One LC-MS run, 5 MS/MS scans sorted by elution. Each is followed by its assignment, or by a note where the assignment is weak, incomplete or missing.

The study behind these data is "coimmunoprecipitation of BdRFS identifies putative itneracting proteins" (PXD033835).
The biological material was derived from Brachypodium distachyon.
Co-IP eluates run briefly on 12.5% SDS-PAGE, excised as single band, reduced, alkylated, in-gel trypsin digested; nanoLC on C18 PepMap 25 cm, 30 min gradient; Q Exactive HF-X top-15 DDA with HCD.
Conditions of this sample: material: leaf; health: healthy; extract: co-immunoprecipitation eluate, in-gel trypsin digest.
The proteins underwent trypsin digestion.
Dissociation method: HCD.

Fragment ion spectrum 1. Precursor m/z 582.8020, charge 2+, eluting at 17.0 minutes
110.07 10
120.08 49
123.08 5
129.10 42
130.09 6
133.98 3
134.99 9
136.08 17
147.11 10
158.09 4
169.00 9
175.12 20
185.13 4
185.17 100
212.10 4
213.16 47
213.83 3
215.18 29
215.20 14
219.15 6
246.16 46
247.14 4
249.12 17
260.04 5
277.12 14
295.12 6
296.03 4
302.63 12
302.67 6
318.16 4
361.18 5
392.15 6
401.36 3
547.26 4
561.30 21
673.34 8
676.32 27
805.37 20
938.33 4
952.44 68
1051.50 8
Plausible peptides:
* IVFEN[Deamidated]TVDAR [0.99]
Calculated mass: 1163.5823 Da
Mass error: +6.2 ppm
Intensity explained: 68%
Bond coverage: 8 of 9
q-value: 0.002
Organism: Brachypodium distachyon
Residues whose order the peaks leave open: T6-V7
Peak assignments:
F immonium	120.08
y(1)-NH3	158.09
y(1)	175.12
a(2)	185.17
b(2)	213.16
internal VF-CO	219.15
y(2)	246.16
internal VF	247.14
internal FE-CO	249.12
internal FE	277.12
y(3)	361.18
internal FEN[Deamidated]	392.15
y(5)	561.30
y(6)	676.32
y(7)	805.37
y(8)	952.44
y(9)	1051.50

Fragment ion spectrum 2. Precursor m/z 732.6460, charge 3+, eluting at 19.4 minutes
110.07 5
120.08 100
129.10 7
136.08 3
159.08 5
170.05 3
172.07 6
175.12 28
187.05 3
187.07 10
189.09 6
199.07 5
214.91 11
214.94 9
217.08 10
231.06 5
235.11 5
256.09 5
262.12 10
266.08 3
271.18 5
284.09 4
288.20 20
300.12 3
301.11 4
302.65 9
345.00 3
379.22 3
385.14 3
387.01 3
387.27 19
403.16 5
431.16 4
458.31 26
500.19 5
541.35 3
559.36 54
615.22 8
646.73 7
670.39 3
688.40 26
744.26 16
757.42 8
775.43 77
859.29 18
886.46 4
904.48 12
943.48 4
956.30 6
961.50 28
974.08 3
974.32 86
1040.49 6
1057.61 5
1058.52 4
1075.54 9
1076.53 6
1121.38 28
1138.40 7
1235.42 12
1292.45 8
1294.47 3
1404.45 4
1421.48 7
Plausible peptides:
* C[Pyro-carbamidomethyl]AERDEDDFNGESETAVLR [0.70]
Peak assignments:
F immonium	120.08
internal GE-CO	159.08
internal NG	172.07
y(1)	175.12
a(2)	187.05
internal GE	187.07
internal ES-CO	189.09
internal ES-H2O	199.07
internal ES	217.08
internal DD	231.06
internal FN	262.12
y(2)-NH3	271.18
y(2)	288.20
internal NGE	301.11
y(7)-H2O++	379.22
y(3)	387.27
y(4)	458.31
b(4)	500.19
y(5)-H2O	541.35
y(5)	559.36
b(5)	615.22
b(11)++	646.73
y(6)-H2O	670.39
y(6)	688.40
b(6)	744.26
y(7)-H2O	757.42
y(7)	775.43
b(7)	859.29
y(8)-H2O	886.46
y(8)	904.48
y(9)-H2O	943.48
b(8)-H2O	956.30
y(9)	961.50
b(8)	974.32
y(10)-NH3	1058.52
y(10)	1075.54
b(9)	1121.38
b(10)	1235.42
b(11)	1292.45

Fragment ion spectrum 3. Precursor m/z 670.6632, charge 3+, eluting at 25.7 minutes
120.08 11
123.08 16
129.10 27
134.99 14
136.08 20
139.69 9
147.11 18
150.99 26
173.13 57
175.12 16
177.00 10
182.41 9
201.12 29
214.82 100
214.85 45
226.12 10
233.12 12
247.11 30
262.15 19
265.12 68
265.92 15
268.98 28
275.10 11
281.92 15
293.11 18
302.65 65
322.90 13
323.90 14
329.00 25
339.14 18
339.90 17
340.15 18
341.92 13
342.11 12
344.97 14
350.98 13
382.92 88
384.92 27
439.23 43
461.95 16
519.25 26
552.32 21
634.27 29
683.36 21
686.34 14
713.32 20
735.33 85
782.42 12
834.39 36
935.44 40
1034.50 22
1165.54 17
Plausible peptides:
* EYPGANVLMVTVTDQESR picked at isotope +1 [0.99]
Calculated mass: 2007.9572 Da
Intensity explained: 35%
Bond coverage: 10 of 17
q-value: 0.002
Organism: Brachypodium distachyon
Residues whose order the peaks leave open: E1-Y2, P3-L8, Q15-E16
Peak assignments:
Y immonium	136.08
y(1)	175.12
internal PGA	226.12
y(2)	262.15
a(2)	265.12
b(2)-H2O	275.10
b(2)	293.11
internal PGANV	439.23
y(4)	519.25
y(5)	634.27
b(7)-H2O	713.32
y(6)	735.33
y(7)	834.39
y(8)	935.44
y(9)	1034.50
y(10)	1165.54

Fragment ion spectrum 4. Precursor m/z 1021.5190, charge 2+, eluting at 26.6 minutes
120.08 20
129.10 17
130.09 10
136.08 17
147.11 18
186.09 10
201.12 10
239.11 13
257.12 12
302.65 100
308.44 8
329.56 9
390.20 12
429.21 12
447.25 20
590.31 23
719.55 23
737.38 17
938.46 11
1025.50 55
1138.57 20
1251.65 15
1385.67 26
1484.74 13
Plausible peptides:
* ATAGQQVFDSSVLFTVQDK picked at isotope +1 [0.90]
Calculated mass: 2040.0164 Da
Intensity explained: 41%
Bond coverage: 7 of 18
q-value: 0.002
Organism: Brachypodium distachyon
Residues whose order the peaks leave open: A1-Q5, F8-L13, T15-V16, Q17-D18
Peak assignments:
F immonium	120.08
y(1)-H2O	129.10
y(1)-NH3	130.09
y(1)	147.11
internal AGQ	257.12
y(3)	390.20
b(5)	429.21
internal SVLF	447.25
y(5)	590.31
y(6)	737.38
y(12)	1385.67
y(13)	1484.74

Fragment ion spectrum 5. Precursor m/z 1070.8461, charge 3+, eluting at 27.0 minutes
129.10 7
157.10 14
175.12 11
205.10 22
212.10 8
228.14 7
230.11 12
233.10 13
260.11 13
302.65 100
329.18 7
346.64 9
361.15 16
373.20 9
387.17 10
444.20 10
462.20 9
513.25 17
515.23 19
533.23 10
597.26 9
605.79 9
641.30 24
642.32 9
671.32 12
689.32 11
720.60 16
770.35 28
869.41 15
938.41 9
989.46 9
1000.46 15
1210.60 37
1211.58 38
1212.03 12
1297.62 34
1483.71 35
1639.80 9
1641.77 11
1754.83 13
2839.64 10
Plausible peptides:
* TMQTAVGVFGGGNYADGVSVSPLMVEGAGHSGR picked at isotope +2 [0.75]
* TMQTAVGVFGGGN[Deamidated]YADGVSVSPLMVEGAGHSGR picked at isotope +1 [0.20]
Either deamidation, or the instrument picked a heavier isotope.
Organism: Brachypodium distachyon
Peak assignments for the first candidate:
internal VG-CO	129.10
internal VG	157.10
y(1)	175.12
a(2)	205.10
internal QT-H2O	212.10
internal QT	230.11
b(2)	233.10
internal TAVG	329.18
b(3)	361.15
internal VSVS	373.20
b(4)-H2O	444.20
b(4)	462.20
y(5)	513.25
b(5)-H2O	515.23
b(5)	533.23
y(12)++	605.79
y(7)	641.30
b(7)-H2O	671.32
b(7)	689.32
y(8)	770.35
y(9)	869.41
y(10)	1000.46
y(12)	1210.60
y(13)	1297.62
y(15)	1483.71
y(17)	1639.80
y(18)	1754.83